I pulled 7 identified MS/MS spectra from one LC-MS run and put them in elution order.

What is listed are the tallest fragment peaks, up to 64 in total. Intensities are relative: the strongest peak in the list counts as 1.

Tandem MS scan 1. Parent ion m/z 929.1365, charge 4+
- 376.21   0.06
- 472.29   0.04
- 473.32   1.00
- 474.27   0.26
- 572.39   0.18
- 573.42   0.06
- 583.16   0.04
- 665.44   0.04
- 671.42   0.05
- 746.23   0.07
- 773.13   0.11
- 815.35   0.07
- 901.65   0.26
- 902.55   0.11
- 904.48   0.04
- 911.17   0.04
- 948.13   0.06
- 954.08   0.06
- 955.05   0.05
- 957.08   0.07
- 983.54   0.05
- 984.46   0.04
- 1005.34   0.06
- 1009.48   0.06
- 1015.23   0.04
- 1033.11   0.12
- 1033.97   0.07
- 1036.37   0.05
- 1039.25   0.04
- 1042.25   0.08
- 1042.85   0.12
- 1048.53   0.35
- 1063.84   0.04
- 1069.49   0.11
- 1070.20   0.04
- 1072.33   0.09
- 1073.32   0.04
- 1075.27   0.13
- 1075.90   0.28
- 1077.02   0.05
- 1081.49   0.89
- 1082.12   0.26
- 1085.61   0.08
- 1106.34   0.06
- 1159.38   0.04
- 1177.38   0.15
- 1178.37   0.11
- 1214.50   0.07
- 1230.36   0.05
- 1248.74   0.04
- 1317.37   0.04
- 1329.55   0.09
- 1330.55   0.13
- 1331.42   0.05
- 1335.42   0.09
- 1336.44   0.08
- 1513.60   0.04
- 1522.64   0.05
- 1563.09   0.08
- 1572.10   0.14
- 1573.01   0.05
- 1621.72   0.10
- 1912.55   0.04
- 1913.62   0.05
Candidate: C(cam)SDGYYGDSTAGTSSDC(cam)QPC(cam)PC(cam)PGGSSC(cam)AVVPK(tmt) (prob. 0.90)
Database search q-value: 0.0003; From protein: Laminin subunit gamma-1 (LAMC1, P11047); Residues whose order the peaks leave open: C1-Y5, G7-S9, G12-T13, S14-Q18, P19-C20, P21-S27, C28-A29
Fragment ions: 473.32: y2, 474.27: y2 iso1, 901.65: y15(2+), 572.39: y3, 1177.38: b11, 902.55: y6, 773.13: y13(2+), 1178.37: b11 iso1, 1335.42: b13, 1336.44: b13 iso1, 1085.61: b20(2+), 746.23: b6, 1106.34: b10, 573.42: y3 iso1, 1005.34: b9, 376.21: y1, 671.42: y4, 1913.62: b18 iso1, 1912.55: b18, 1159.38: b11-H2O, 583.16: b5, 1317.37: b13-H2O

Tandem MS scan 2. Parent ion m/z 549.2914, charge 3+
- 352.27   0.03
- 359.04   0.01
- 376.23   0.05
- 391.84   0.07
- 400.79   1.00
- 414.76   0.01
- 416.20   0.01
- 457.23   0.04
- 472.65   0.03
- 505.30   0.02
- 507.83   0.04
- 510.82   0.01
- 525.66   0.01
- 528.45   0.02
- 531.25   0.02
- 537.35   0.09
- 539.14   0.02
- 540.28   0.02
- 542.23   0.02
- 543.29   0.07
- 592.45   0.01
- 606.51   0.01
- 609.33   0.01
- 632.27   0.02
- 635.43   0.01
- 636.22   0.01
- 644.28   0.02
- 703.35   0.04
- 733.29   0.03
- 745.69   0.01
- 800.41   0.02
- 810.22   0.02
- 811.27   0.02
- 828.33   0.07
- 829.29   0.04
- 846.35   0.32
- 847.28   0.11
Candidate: TEQWSTLPPETK(tmt) (prob. 0.99)
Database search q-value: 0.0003; Residues whose order the peaks leave open: T1-Q3, W4-S5, P9-T11
Fragment ions: 400.79: y5(2+), 846.35: b7, 847.28: b7 iso1, 828.33: b7-H2O, 376.23: y1, 457.23: y6(2+), 507.83: y7(2+), 703.35: y4, 352.27: y4(2+), 733.29: b6, 632.27: b5, 644.28: y9(2+)

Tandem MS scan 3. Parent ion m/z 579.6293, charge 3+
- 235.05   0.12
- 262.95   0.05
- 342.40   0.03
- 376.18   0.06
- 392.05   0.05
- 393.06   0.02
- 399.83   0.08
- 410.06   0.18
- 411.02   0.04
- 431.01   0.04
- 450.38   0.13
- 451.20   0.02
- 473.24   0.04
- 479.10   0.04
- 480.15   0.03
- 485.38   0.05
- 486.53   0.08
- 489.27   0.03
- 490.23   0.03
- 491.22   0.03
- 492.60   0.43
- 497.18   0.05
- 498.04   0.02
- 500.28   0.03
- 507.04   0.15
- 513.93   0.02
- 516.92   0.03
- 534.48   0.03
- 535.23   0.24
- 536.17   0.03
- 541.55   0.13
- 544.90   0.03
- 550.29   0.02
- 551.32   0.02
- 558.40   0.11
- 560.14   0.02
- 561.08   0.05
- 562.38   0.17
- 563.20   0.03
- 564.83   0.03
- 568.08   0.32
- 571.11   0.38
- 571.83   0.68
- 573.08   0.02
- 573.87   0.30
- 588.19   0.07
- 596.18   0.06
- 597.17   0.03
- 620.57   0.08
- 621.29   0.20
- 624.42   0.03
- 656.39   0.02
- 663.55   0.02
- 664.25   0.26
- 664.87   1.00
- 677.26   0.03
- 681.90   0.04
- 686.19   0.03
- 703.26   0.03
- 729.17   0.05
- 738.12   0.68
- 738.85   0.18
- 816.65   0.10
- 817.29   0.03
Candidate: DFM(ox)SVELTDGHIK(tmt) (prob. 0.99)
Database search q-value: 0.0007; From protein: Laminin subunit alpha-2 (LAMA2, P24043); Residues whose order the peaks leave open: T8-H11
Fragment ions: 664.87: y10(2+), 738.12: y11(2+), 492.60: y11(3+), 571.11: y8(2+), 573.87: precursor-H2O(3+), 621.29: y9(2+), 410.06: b3, 562.38: y8-H2O(2+), 507.04: y7(2+), 541.55: y12(3+), 450.38: y6(2+), 235.05: a2, 596.18: b5, 376.18: y1, 262.95: b2, 497.18: b4, 479.10: b4-H2O, 411.02: b3 iso1, 489.27: y2, 597.17: b5 iso1

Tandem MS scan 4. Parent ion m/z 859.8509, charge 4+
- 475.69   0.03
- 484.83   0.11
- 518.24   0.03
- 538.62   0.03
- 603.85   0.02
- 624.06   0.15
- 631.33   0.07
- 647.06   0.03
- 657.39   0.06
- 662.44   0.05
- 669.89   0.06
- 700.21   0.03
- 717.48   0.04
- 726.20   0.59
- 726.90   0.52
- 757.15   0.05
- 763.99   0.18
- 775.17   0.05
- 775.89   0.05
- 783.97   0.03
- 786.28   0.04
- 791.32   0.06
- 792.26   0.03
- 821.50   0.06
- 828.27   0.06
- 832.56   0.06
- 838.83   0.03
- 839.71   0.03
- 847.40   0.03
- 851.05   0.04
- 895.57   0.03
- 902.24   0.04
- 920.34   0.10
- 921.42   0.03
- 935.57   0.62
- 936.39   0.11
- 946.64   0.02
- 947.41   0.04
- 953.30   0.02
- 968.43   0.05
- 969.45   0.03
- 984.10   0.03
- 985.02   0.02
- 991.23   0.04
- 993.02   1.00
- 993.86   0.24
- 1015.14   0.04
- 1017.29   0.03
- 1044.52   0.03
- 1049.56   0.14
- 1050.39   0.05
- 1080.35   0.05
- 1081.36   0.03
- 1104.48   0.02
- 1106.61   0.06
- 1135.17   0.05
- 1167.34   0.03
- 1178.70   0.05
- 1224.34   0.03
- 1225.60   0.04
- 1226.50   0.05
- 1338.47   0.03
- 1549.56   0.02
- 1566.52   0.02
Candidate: (tmt)-C(cam)QLC(cam)EC(cam)SGNIDPMDPDAC(cam)DPHTGQC(cam)LR with an M+1 precursor (prob. 0.85)
From protein: Laminin subunit beta-2 (LAMB2, P55268); Residues whose order the peaks leave open: C1-Q2, P12-M13, P15-D19, P20-R27
Fragment ions: 993.02: y17(2+), 935.57: y16(2+), 726.20: b10(2+), 763.99: y13(2+), 624.06: y16(3+), 1049.56: y18(2+), 484.83: y8(2+), 920.34: b5, 631.33: b3, 791.32: b4, 1106.61: y19(2+), 821.50: y14(2+), 968.43: y8, 1135.17: y20(2+), 1080.35: b6, 1178.70: y21(2+), 1167.34: b7, 921.42: b5 iso1, 969.45: y8 iso1, 1224.34: b8, 792.26: b4 iso1, 1081.36: b6 iso1, 1338.47: b9, 518.24: b2, 1566.52: b11, 1549.56: b11-NH3

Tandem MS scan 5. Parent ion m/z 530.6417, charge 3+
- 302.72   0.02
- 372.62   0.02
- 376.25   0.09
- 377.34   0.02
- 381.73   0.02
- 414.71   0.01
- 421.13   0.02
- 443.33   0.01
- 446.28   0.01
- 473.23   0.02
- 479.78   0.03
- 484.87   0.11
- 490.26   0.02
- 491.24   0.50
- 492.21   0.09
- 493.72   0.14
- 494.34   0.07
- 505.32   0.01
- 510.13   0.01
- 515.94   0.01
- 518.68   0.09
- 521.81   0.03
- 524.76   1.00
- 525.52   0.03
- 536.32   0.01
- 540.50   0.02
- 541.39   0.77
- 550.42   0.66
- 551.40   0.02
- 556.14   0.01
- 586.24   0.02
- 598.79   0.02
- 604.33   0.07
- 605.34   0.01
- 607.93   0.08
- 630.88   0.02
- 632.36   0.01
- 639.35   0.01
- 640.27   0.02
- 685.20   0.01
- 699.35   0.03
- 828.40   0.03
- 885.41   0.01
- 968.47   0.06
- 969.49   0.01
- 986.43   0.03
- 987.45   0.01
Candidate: (tmt)-LNEIEGTLN(deam)K(tmt) (prob. 0.99)
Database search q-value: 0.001; From protein: Laminin subunit gamma-1 (LAMC1, P11047); Residues whose order the peaks leave open: L1-E3, G6-T7
Fragment ions: 524.76: precursor-H2O(3+), 541.39: b8-H2O(2+), 550.42: b8(2+), 491.24: y2, 493.72: b7(2+) or y7-H2O(2+), 484.87: b7-H2O(2+), 492.21: y2 iso1, 376.25: y1, 607.93: b9(2+), 604.33: y3, 968.47: b7-H2O, 986.43: b7, 699.35: b4, 828.40: b5, 586.24: b3, 377.34: y1 iso1, 605.34: y3 iso1, 987.45: b7 iso1

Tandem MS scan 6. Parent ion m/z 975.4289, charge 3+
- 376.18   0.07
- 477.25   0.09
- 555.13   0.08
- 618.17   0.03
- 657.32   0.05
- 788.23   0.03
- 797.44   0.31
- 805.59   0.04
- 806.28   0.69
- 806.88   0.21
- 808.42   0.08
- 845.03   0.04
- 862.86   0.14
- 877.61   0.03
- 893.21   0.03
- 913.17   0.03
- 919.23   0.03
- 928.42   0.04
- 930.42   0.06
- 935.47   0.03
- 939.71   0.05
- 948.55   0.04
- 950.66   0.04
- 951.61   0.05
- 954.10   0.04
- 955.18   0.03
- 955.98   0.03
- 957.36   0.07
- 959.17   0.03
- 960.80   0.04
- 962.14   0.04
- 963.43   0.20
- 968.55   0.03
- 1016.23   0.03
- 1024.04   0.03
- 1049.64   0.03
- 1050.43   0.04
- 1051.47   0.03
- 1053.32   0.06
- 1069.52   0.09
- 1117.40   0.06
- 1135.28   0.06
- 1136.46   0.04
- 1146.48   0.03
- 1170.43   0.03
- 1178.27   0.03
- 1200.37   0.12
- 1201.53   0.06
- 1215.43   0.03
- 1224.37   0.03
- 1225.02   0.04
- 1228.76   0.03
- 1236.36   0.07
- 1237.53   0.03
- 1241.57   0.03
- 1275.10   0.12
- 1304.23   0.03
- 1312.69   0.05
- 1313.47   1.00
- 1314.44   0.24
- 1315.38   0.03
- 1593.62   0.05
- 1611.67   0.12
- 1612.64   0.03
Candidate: (tmt)-C(cam)N(deam)LC(cam)DC(cam)FLPGTDATTC(cam)DSETK(tmt) (prob. 0.95)
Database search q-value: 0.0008; From protein: Laminin subunit alpha-2 (LAMA2, P24043); Residues whose order the peaks leave open: C1-L3, C4-D5, P9-D12, T15-C16, D17-E19
Fragment ions: 1313.47: b8, 806.28: y13(2+), 797.44: y13-H2O(2+), 1314.44: b8 iso1, 862.86: y14(2+), 1611.67: y13, 1275.10: b20(2+), 1200.37: b7, 477.25: y2, 1069.52: y7, 808.42: y5, 376.18: y1, 1053.32: b6, 1593.62: y13-H2O, 1612.64: y13 iso1, 1170.43: y8, 893.21: b5, 1215.43: b19-H2O(2+), 1241.57: y9, 618.17: b3

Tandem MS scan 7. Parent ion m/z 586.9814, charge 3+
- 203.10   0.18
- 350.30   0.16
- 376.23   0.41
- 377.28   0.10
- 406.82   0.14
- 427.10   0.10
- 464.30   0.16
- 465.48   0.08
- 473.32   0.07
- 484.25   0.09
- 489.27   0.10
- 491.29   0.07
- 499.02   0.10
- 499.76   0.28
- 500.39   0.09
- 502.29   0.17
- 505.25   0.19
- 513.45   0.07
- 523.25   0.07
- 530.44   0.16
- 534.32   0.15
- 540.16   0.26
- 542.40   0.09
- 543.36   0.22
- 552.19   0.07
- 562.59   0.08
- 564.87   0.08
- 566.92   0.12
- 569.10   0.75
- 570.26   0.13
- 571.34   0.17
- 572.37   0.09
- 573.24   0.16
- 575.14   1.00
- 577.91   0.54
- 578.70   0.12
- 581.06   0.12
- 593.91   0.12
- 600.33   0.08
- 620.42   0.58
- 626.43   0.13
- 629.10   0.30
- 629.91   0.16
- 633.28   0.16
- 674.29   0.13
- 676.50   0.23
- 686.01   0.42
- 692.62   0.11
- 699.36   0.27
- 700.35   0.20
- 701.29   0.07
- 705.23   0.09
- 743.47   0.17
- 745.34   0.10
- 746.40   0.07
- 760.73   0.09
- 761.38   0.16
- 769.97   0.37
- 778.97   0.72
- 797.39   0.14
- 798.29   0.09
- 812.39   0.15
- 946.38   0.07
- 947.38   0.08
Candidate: (tmt)-SSPVVIDASTAIDAPS (prob. 0.90)
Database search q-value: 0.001; From protein: Fibronectin (FN1, P02751); Residues whose order the peaks leave open: S1-V4, D7-A8, P15-S16
Fragment ions: 778.97: b14(2+), 620.42: b11-H2O(2+), 686.01: b12(2+), 376.23: a2, 769.97: b14-H2O(2+), 499.76: b8(2+), 699.36: b5, 543.36: b9(2+), 203.10: y2, 502.29: y5, 743.47: b13(2+), 573.24: y6, 761.38: y8, 534.32: b9-H2O(2+), 674.29: y7, 593.91: b10(2+), 581.06: precursor-H2O(3+), 600.33: b4, 947.38: y10, 473.32: a3

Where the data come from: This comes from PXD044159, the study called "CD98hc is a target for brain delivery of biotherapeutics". The origin of the sample is Homo sapiens. Digest: trypsin. The peptide ions were fragmented by CID; the mass spectrometer was Orbitrap Fusion. Fragments were measured at unit resolution, so match them within 0.5 m/z.